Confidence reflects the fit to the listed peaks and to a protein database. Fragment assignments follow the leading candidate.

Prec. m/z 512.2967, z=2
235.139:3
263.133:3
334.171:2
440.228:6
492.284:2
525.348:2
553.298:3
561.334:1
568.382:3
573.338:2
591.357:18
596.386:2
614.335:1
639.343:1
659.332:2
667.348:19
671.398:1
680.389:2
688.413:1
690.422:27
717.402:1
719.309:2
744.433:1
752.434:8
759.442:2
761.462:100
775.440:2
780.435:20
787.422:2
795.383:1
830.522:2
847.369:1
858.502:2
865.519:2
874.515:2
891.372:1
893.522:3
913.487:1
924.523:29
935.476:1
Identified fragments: 492.284 = y4, 591.357 = y5, 690.422 = y6, 761.462 = y7, 924.523 = y8, 263.133 = b2, 334.171 = b3, 688.413 = b6, 858.502 = b8, 744.433 = y7-NH3, 671.398 = b6-NH3, 235.139 = a2, 830.522 = a8
Assignment: VYAVVRGLF (0.99)
Mods: none
Chemical formula: C50H78N12O11
Calculated monoisotopic mass: 1022.5913 Da
Precursor mass error: -12.2 ppm
Backbone bonds with an ion: 7 of 8
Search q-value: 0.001
Observed mass: 1022.579 Da
Stretches of unproven order: G7-L8

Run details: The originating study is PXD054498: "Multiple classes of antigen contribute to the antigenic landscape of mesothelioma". Sample organism: Homo sapiens. Conditions of this sample: material: pleural effusion cells; clinical group: epithelioid malignant pleural mesothelioma; extract: HLA class I peptides (W6/32 immunoprecipitation). Proteolytic digestion was not part of the sample preparation. The instrument used was Bruker Daltonics timsTOF series.